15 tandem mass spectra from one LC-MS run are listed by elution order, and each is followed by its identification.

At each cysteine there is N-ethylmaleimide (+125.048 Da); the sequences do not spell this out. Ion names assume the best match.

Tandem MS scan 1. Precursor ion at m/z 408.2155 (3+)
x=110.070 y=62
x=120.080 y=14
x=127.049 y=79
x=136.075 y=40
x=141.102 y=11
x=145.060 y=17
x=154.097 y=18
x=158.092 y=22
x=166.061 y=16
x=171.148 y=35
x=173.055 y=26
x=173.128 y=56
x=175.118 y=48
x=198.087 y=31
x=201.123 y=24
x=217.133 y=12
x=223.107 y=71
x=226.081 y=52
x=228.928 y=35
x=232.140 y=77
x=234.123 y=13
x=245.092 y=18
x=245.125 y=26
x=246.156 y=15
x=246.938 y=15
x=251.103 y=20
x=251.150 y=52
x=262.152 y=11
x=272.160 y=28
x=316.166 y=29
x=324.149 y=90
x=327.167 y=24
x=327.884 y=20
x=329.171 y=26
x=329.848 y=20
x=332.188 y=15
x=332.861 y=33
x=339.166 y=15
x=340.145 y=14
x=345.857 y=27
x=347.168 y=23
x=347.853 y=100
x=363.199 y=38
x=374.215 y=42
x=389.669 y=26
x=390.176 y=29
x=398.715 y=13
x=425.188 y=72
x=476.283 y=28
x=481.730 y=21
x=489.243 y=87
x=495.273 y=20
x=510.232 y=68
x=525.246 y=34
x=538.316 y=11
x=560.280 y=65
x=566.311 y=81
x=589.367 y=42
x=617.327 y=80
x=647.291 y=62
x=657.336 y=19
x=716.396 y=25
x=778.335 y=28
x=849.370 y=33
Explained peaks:
mz,ion
489.24,y4
566.31,b5
560.28,y5
110.07,imm(H)
251.15,b2
175.12,y1
374.22,y3
316.17,PFA internal
245.13,y4++
329.17,y6++
716.40,b7-H2O
158.09,y1-NH3
495.27,b4
657.34,y6
246.16,y2
332.19,b6++
120.08,imm(F)
538.32,a5
Leading candidate: IHPFAPADQAR
ID confidence: 0.99
Formula: C55H83N17O15
Theoretical neutral mass: 1221.6255 Da
Precursor mass error: -0.6 ppm
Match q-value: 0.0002
Observed mass: 1221.625 Da
Probably mixed in: GDSLAMHYDGR, charge 3, m/z 407.85; its peaks: b2 173.06, y2 232.14, y3 347.17, y4 510.23, y5 647.29, y6 778.34, y7 849.37

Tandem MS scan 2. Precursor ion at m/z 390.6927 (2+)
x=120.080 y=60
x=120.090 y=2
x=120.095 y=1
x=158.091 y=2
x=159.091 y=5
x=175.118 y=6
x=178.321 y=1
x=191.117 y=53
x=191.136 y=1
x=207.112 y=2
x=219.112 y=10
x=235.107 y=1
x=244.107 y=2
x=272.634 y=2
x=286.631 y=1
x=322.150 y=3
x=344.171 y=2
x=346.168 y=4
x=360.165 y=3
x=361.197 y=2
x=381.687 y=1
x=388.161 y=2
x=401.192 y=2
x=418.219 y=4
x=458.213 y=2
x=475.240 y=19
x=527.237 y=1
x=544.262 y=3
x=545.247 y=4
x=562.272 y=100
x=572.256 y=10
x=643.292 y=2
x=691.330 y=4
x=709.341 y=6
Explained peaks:
mz,ion
562.27,y5
120.08,imm(F)
191.12,a2
475.24,y4
219.11,b2
175.12,y1
709.34,y6
159.09,imm(W)
418.22,y3
346.17,y6-H2O++
545.25,y5-NH3
691.33,y6-H2O
544.26,y5-H2O
344.17,y2-NH3
207.11,FS-CO internal
272.63,y5-H2O++
361.20,y2
158.09,y1-NH3
244.11,GW internal
401.19,y3-NH3
458.21,y4-NH3
388.16,SGGW internal
381.69,precursor-H2O++
235.11,FS internal
Leading candidate: AFSGGWR
ID confidence: 0.99
Formula: C36H49N11O9
Theoretical neutral mass: 779.3715 Da
Precursor mass error: -0.8 ppm
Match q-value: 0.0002
Observed mass: 779.371 Da

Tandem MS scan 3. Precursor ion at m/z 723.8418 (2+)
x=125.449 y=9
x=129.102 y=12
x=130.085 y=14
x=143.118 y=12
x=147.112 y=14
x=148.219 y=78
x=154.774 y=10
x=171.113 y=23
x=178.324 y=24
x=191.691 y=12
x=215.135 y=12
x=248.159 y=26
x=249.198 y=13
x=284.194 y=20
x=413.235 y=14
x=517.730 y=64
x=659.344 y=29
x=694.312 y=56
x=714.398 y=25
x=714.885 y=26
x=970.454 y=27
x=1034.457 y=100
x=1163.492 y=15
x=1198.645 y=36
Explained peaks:
mz,ion
1034.46,y9
517.73,y9++
694.31,y6
970.45,y9-CH4SO
171.11,b2
284.19,b3
1163.49,y10
147.11,y1
130.09,y1-NH3
413.24,b4
143.12,a2
129.10,y1-H2O
Leading candidate: VALEPQDPSEM[Oxidation]SK
ID confidence: 0.90
Formula: C60H99N15O24S
Theoretical neutral mass: 1445.6708 Da
Precursor mass error: -1.2 ppm
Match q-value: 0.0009
Observed mass: 1445.669 Da

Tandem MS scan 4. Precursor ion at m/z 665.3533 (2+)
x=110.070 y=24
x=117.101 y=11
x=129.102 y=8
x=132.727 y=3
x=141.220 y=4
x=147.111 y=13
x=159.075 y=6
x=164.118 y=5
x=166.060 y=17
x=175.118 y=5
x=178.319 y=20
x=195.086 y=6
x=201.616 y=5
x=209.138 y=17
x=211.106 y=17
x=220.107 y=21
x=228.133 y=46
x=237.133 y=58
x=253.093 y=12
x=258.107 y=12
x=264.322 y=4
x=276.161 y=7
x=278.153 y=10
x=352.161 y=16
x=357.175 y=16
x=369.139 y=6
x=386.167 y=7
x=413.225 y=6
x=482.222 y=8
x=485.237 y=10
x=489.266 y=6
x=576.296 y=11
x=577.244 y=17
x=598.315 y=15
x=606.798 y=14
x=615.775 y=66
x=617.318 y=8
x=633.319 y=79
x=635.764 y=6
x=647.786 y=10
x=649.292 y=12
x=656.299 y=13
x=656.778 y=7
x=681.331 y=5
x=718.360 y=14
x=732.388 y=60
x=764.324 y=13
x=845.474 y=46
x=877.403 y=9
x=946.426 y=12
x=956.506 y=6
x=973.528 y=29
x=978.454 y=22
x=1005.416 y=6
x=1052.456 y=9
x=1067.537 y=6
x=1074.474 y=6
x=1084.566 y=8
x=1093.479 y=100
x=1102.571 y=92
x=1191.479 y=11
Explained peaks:
mz,ion
1102.57,y11
633.32,y7
732.39,y8
228.13,b2
845.47,y9
973.53,y10
211.11,b2-NH3
357.18,b3
598.32,b5
147.11,y1
258.11,QE internal
576.30,y6
485.24,b4
1084.57,y11-H2O
129.10,y1-H2O
386.17,QEQ internal
956.51,y10-NH3
489.27,y5
Leading candidate: VQEQLVGSGGVEK
ID confidence: 0.99
Formula: C56H96N16O21
Theoretical neutral mass: 1328.6936 Da
Precursor mass error: -1.2 ppm
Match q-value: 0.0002
Observed mass: 1328.692 Da

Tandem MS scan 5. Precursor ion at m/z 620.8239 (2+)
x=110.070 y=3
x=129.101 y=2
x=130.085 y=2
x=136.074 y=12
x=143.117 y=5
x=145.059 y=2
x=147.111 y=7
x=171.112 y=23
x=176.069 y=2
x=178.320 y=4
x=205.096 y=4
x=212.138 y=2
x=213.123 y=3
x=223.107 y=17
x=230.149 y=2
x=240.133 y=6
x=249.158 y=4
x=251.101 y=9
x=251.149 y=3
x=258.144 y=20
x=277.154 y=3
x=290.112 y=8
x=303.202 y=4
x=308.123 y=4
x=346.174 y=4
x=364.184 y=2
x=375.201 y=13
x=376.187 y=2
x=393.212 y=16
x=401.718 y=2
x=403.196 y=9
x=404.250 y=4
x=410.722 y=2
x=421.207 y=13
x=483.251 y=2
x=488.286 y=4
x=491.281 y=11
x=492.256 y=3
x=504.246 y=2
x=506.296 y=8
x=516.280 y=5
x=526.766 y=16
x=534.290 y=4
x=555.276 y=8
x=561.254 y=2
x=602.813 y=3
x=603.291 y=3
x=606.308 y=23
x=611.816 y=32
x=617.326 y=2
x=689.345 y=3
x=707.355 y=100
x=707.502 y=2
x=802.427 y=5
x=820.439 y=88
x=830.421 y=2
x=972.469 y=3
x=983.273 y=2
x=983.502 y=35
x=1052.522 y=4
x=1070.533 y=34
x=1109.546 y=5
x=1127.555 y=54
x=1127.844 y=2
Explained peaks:
mz,ion
707.36,y7
820.44,y8
1127.56,y11
983.50,y9
1070.53,y10
611.82,precursor-H2O++
171.11,b2
606.31,y6
258.14,b3
223.11,SY-CO internal
393.21,a4
526.77,y10-H2O++
421.21,b4
136.07,imm(Y)
491.28,y5
403.20,b4-H2O
251.10,SY internal
506.30,a5
290.11,GSY-H2O internal
555.28,y11-H2O++
147.11,y1
240.13,b3-H2O
1109.55,y11-H2O
516.28,b5-H2O
143.12,a2
802.43,y8-H2O
308.12,GSY internal
346.17,SYL-H2O internal
303.20,y3
1052.52,y10-H2O
534.29,b5
249.16,YL-CO internal
404.25,y4
492.26,y9++
277.15,YL internal
689.35,y7-H2O
364.18,SYL internal
401.72,y8-H2O++
129.10,y1-H2O
145.06,GS internal
410.72,y8++
483.25,y9-H2O++
130.09,y1-NH3
230.15,a3
617.33,b6-H2O
Leading candidate: LGSYLTDSTGVK
ID confidence: 0.99
Formula: C54H89N13O20
Theoretical neutral mass: 1239.6347 Da
Precursor mass error: -1.2 ppm
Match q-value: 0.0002
Observed mass: 1239.633 Da

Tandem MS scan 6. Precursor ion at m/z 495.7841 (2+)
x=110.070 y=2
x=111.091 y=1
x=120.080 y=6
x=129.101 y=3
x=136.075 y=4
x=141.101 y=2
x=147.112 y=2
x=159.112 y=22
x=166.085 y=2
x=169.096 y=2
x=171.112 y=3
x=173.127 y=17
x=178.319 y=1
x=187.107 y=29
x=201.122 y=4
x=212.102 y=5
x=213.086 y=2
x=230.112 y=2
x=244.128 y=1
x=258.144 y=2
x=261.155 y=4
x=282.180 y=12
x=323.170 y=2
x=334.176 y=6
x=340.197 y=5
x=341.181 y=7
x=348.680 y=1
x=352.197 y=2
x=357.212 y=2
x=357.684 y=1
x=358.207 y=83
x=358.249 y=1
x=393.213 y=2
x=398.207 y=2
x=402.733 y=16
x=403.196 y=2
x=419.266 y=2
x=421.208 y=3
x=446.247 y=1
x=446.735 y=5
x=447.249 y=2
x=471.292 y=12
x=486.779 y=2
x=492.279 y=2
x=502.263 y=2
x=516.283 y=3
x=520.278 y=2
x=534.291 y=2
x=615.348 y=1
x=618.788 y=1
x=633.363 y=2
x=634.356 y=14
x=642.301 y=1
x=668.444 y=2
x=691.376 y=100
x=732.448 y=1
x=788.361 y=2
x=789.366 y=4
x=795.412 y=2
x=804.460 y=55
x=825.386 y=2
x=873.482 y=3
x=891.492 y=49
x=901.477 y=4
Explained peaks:
mz,ion
691.38,y6
358.21,y3
804.46,y7
891.49,y8
187.11,b2
159.11,a2
173.13,SI-CO internal
402.73,y7++
634.36,y5
471.29,y4
282.18,b3-H2O
341.18,y3-NH3
334.18,IGY internal
212.10,PN internal
340.20,y3-H2O
201.12,SI internal
261.16,y2
136.08,imm(Y)
171.11,IG internal
129.10,y1-H2O
873.48,y8-H2O
421.21,SIGY internal
486.78,precursor-H2O++
147.11,y1
357.21,b4
258.14,SIG internal
169.10,b2-H2O
633.36,b6
492.28,a5
520.28,b5
502.26,b5-H2O
446.25,y8++
615.35,b6-H2O
244.13,y2-NH3
Leading candidate: VSIGYIPNK
ID confidence: 0.99
Formula: C46H75N11O13
Theoretical neutral mass: 989.5546 Da
Precursor mass error: -0.9 ppm
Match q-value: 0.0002
Observed mass: 989.554 Da

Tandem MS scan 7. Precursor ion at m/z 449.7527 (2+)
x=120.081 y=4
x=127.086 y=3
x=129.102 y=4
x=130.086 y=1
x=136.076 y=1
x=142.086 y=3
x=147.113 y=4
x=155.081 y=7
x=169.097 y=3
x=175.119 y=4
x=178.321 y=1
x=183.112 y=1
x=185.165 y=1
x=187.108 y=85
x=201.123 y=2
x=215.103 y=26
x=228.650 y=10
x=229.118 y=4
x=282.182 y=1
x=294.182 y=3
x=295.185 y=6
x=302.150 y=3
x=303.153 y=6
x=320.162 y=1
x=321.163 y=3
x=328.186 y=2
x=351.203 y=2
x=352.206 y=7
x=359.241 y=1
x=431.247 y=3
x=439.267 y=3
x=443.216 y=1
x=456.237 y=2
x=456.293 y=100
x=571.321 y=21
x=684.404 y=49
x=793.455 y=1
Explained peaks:
mz,ion
456.29,y4
187.11,a2
684.40,y6
215.10,b2
571.32,y5
228.65,y4++
175.12,y1
229.12,LD internal
169.10,PA internal
439.27,y4-NH3
328.19,b3
201.12,LD-CO internal
282.18,PAI internal
359.24,y3
443.22,b4
Leading candidate: DVLDPAIR
ID confidence: 0.99
Formula: C39H67N11O13
Theoretical neutral mass: 897.4920 Da
Precursor mass error: -1.3 ppm
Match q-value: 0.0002
Observed mass: 897.491 Da

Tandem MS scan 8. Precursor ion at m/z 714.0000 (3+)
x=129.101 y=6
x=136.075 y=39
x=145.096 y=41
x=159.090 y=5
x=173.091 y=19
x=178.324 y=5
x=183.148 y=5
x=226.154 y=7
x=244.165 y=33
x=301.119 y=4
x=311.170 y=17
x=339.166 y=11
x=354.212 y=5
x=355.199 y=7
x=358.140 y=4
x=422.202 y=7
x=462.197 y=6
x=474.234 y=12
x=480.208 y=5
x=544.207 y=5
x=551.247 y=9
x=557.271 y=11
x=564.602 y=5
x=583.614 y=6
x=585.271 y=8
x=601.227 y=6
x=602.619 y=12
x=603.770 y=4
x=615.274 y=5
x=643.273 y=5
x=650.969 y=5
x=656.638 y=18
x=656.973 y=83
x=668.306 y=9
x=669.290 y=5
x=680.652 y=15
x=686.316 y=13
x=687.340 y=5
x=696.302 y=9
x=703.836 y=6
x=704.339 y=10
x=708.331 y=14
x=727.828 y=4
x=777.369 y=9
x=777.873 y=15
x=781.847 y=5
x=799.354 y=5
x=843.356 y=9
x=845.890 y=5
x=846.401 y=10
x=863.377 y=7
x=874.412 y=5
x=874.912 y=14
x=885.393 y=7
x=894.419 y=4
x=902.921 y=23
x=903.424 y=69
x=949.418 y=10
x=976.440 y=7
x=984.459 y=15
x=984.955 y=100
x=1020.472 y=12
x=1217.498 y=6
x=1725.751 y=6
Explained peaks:
mz,ion
145.10,a2
136.08,imm(Y)
244.17,y2
902.92,y15++
173.09,b2
656.64,y16+++
777.87,y12++ isotope
984.46,y16++
708.33,precursor-NH3+++
704.34,y11++ isotope
777.37,y12++
226.15,y2-H2O
355.20,y3-NH3
129.10,y1-H2O
703.84,y11++
354.21,y3-H2O
159.09,imm(W)
845.89,y13++
874.41,y14++
687.34,y5
894.42,y15-NH3++
Leading candidate: TAYGGHFGREEFTWEQPK
ID confidence: 0.99
Formula: C98H134N26O29
Theoretical neutral mass: 2138.9810 Da
Precursor mass error: -1.3 ppm
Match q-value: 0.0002
Observed mass: 2138.978 Da

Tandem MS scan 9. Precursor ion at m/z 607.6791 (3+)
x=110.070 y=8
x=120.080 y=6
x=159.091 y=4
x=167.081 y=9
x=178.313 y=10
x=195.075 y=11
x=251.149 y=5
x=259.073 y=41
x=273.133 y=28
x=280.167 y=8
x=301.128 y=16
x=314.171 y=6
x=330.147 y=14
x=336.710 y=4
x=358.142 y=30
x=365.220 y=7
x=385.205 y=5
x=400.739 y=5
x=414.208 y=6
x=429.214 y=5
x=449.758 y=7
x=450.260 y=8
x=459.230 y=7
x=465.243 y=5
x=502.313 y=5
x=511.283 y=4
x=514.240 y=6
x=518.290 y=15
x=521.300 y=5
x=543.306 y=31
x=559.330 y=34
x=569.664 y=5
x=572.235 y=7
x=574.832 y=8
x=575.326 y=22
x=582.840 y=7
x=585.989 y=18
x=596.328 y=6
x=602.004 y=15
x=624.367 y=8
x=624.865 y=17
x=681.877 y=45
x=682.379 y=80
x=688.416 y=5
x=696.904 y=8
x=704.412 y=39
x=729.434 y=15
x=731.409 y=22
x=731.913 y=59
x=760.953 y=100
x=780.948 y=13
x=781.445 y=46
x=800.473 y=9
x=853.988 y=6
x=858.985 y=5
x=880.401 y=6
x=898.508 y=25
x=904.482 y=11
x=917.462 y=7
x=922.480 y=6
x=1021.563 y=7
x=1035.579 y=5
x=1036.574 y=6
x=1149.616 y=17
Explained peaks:
mz,ion
760.95,y16++
704.41,y15++
559.33,y6
543.31,WLSR internal
273.13,a2
731.41,b15++
1149.62,b11
301.13,b2
602.00,precursor-NH3+++
729.43,y8
904.48,b8-H2O
800.47,y9
280.17,y6++
365.22,y8++
1021.56,b9
582.84,y13++
853.99,y17++
414.21,b3
922.48,b8
502.31,y5
400.74,y9++
569.66,y17+++
511.28,b9++
159.09,imm(W)
336.71,y7++
Leading candidate: NWLSRPPAVAGLGAAGRK
ID confidence: 0.99
Formula: C81H133N27O21
Theoretical neutral mass: 1820.0169 Da
Precursor mass error: -0.8 ppm
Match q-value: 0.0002
Observed mass: 1820.015 Da

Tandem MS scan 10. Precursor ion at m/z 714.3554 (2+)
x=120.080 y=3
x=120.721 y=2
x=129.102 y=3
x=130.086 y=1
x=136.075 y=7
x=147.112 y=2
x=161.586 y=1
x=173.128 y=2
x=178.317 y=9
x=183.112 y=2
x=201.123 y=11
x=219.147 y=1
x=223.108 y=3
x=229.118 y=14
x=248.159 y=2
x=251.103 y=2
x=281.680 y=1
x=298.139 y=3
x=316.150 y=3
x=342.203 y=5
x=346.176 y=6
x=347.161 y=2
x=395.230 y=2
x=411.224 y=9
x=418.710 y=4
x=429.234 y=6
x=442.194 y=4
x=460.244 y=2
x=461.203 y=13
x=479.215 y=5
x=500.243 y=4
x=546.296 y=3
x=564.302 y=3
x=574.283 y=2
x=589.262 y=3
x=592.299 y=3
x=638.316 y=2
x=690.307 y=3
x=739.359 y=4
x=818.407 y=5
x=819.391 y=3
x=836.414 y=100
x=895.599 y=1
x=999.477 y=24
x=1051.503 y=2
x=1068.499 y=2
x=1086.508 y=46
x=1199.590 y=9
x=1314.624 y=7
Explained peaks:
mz,ion
836.41,y7
1086.51,y9
999.48,y8
229.12,b2
201.12,a2
411.22,b4-H2O
1199.59,y10
136.08,imm(Y)
1314.62,y11
429.23,b4
818.41,y7-H2O
479.22,DISY internal
342.20,b3
500.24,y8++
442.19,PTNE internal
418.71,y7++
739.36,y6
298.14,DIS-H2O internal
589.26,PTNEF internal
819.39,y7-NH3
564.30,a5
690.31,PTNEFT internal
316.15,DIS internal
223.11,SY-CO internal
120.08,imm(F)
129.10,y1-H2O
592.30,b5
1068.50,y9-H2O
395.23,y3
248.16,y2
638.32,y5
574.28,b5-H2O
147.11,y1
251.10,SY internal
130.09,y1-NH3
Leading candidate: LDISYPTNEFTK
ID confidence: 0.99
Formula: C65H98N14O22
Theoretical neutral mass: 1426.6980 Da
Precursor mass error: -1.2 ppm
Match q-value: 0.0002
Observed mass: 1426.696 Da

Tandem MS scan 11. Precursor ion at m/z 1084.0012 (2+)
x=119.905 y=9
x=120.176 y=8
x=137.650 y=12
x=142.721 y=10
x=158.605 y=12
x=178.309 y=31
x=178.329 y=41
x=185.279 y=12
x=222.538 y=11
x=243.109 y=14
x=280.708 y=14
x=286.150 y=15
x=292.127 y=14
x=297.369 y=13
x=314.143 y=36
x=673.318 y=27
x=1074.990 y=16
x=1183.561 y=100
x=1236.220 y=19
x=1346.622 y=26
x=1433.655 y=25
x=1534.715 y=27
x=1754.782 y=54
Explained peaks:
mz,ion
1183.56,y10
1754.78,y15
314.14,b4
1534.72,y13
673.32,y5
1346.62,y11
1433.66,y12
1074.99,precursor-H2O++
286.15,a4
243.11,b3
Leading candidate: GANAVGYTSYPDNAIYEFSK
ID confidence: 0.90
Formula: C98H139N23O33
Theoretical neutral mass: 2165.9906 Da
Precursor mass error: -1.3 ppm
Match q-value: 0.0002
Observed mass: 2165.988 Da

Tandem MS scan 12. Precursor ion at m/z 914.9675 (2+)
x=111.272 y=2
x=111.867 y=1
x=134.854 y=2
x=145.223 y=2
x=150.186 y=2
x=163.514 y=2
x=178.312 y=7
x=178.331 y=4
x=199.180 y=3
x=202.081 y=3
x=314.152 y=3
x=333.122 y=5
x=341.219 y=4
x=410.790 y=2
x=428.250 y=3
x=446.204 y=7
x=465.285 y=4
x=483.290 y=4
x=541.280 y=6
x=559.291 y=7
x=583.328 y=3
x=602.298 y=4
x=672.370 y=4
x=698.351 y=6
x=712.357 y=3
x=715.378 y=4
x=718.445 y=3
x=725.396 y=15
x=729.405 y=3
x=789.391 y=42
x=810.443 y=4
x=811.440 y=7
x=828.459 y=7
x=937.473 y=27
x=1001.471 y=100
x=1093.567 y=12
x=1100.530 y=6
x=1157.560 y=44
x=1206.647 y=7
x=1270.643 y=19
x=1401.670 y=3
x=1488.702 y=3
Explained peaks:
mz,ion
1001.47,y9
1157.56,y11
789.39,y7
937.47,y9-CH4SO
1270.64,y12
725.40,y7-CH4SO
1093.57,y11-CH4SO
559.29,b5
811.44,b8-NH3
446.20,LNSM internal
828.46,b8
1206.65,y12-CH4SO
1100.53,y10
541.28,b5-H2O
333.12,NSM internal
341.22,b3
810.44,b8-H2O
672.37,b6
202.08,NS internal
729.41,b7
712.36,b7-NH3
1401.67,y13
428.25,b4
199.18,a2
1488.70,y14
Leading candidate: LLNSMIGVPDPTM[Oxidation]TPAR
ID confidence: 0.90
Formula: C78H133N21O25S2
Theoretical neutral mass: 1827.9223 Da
Precursor mass error: -1.0 ppm
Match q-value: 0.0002
Observed mass: 1827.920 Da

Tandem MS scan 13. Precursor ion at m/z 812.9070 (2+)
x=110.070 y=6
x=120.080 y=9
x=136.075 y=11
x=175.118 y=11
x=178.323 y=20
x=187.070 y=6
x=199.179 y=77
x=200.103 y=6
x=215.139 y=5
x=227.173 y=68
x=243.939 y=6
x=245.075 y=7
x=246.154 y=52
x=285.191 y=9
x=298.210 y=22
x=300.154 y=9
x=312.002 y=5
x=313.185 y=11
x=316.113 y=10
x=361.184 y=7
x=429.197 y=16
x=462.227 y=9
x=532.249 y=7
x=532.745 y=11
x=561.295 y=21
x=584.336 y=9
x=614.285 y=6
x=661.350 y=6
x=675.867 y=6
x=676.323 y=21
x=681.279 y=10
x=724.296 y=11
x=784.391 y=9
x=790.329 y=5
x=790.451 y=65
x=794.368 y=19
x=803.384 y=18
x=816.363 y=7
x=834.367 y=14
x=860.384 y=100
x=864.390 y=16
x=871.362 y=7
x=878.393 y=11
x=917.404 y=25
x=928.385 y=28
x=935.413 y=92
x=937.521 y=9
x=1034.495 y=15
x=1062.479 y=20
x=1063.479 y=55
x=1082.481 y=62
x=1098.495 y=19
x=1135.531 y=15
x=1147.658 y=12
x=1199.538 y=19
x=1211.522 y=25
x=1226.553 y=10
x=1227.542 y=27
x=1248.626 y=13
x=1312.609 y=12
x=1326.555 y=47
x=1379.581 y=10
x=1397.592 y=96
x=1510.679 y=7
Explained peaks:
mz,ion
928.39,y8
1098.50,y10
1199.54,y11
864.39,y8-CH4SO
1135.53,y11-CH4SO
1034.50,y10-CH4SO
1248.63,y12-CH4SO
1312.61,y12
724.30,y6
313.19,b4
285.19,a4
584.34,b7
120.08,imm(F)
871.36,y7
200.10,b3
Leading candidate: AGAILTGLGFGPEM[Oxidation]M[Oxidation]K
ID confidence: 0.90
Formula: C71H117N17O22S2
Theoretical neutral mass: 1623.8001 Da
Precursor mass error: -0.4 ppm
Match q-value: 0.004
Observed mass: 1623.799 Da

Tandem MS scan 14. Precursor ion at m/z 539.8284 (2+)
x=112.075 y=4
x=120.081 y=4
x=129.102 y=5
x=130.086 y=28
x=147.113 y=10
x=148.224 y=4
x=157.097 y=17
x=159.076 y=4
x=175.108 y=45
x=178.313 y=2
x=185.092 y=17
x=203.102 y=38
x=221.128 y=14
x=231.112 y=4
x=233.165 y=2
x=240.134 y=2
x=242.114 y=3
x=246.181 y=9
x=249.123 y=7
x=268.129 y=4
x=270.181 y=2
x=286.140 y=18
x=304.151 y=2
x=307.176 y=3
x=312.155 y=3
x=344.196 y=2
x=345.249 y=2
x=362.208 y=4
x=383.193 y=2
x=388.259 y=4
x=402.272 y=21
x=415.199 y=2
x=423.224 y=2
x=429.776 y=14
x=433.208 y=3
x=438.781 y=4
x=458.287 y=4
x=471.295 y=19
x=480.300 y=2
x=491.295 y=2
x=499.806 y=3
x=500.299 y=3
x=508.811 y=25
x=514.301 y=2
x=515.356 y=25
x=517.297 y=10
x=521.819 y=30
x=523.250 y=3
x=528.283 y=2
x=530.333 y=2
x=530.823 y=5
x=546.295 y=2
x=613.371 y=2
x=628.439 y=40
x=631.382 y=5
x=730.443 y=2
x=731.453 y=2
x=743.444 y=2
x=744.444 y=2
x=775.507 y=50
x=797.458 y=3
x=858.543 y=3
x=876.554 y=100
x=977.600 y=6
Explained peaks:
mz,ion
876.55,y8
775.51,y7
175.11,a2
628.44,y6
203.10,b2
130.09,y1-NH3
515.36,y5
402.27,y4
286.14,b3-H2O
185.09,b2-H2O
157.10,GV internal
429.78,y8-H2O++
221.13,TF-CO internal
147.11,y1
246.18,y2
249.12,TF internal
977.60,y9
129.10,y1-H2O
530.82,precursor-H2O++
362.21,TFL internal
438.78,y8++
388.26,y7++
231.11,TF-H2O internal
120.08,imm(F)
433.21,b4-H2O
858.54,y8-H2O
480.30,y9-H2O++
345.25,y3
270.18,LGV internal
546.30,b5-H2O
344.20,TFL-H2O internal
304.15,b3
Leading candidate: TTTFLLGVVK
ID confidence: 0.99
Formula: C51H87N11O14
Theoretical neutral mass: 1077.6434 Da
Precursor mass error: -1.1 ppm
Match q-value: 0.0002
Observed mass: 1077.642 Da

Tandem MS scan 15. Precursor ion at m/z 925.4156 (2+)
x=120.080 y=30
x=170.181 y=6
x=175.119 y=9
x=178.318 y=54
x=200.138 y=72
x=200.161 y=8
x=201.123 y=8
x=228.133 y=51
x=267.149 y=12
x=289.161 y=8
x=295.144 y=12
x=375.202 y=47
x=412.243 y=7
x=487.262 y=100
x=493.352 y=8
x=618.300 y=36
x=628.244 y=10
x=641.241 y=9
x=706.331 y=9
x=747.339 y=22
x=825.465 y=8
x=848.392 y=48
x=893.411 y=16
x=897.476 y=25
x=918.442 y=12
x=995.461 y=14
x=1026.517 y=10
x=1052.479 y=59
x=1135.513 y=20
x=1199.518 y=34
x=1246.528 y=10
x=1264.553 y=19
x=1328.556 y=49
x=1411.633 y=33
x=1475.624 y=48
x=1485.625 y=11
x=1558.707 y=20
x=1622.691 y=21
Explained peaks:
mz,ion
487.26,y4
200.14,a2
1052.48,y9
228.13,b2
1328.56,y11
1475.62,y12
848.39,y7
375.20,b3
618.30,y5
1199.52,y10
1411.63,y12-CH4SO
120.08,imm(F)
747.34,y6
1622.69,y13
1135.51,y10-CH4SO
1264.55,y11-CH4SO
893.41,precursor-CH4SO++
995.46,y8
267.15,FF-CO internal
295.14,FF internal
175.12,y1
289.16,y2
Leading candidate: NIFFEM[Oxidation]GFTEMPTNR
ID confidence: 0.99
Formula: C82H120N20O25S2
Theoretical neutral mass: 1848.8175 Da
Precursor mass error: -0.5 ppm
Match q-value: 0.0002
Observed mass: 1848.817 Da

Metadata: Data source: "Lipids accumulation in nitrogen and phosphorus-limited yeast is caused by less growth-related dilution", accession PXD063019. The study covers Yarrowia lipolytica and Rhodotorula toruloides. The sample: strain: IFO0880; material: cells; method: label-free data-dependent acquisition, Orbitrap Fusion Lumos. Proteolytic enzyme: trypsin. Fragmentation used: HCD.